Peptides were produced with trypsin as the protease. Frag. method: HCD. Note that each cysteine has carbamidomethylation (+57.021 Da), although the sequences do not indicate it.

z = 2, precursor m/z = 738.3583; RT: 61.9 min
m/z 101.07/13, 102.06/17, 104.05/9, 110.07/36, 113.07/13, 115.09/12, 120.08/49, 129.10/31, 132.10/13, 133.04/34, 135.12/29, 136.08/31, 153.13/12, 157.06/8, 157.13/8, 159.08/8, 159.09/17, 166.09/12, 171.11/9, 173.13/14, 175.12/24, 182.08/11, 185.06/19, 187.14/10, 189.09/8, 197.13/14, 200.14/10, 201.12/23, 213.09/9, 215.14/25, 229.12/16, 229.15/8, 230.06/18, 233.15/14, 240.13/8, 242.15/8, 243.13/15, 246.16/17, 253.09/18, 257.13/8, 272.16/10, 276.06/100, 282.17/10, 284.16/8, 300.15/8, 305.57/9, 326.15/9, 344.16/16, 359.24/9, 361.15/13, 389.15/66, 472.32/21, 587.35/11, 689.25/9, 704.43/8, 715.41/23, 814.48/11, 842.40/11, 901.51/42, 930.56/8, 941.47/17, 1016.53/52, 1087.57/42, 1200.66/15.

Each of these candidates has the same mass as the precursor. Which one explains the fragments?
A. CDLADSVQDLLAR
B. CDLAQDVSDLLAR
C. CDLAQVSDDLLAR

A
Per candidate, the matched b and y ions number 13 for A, 10 for B and 10 for C.

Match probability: 99%
Annotation: 101.07 (Q immonium), 133.04 (a1), 175.12 (y1), 201.12 (DL-CO internal), 229.12 (DL internal), 246.16 (y2), 276.06 (b2), 300.15 (DLA internal), 359.24 (y3), 361.15 (a3), 389.15 (b3), 472.32 (y4), 587.35 (y5), 715.41 (y6), 814.48 (y7), 901.51 (y8), 1016.53 (y9), 1087.57 (y10), 1200.66 (y11)